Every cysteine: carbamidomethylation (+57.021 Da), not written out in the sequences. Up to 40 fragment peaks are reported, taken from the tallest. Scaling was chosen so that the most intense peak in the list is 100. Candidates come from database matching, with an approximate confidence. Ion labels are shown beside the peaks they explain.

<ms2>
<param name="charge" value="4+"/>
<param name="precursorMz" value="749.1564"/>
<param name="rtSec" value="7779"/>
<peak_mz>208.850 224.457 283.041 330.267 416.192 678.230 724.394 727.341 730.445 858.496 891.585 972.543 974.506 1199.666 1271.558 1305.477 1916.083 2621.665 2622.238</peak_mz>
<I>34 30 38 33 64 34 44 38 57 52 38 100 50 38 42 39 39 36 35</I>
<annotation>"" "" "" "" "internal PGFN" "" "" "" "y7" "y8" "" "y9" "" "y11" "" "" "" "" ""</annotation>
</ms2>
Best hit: GLAHTGGTLDKLESIPGFNINQSAAQILK [0.60]

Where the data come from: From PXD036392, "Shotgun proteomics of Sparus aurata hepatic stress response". In terms of species, the sample is from Sparus aurata. Protease for the digest: trypsin. Instrument used: Q Exactive.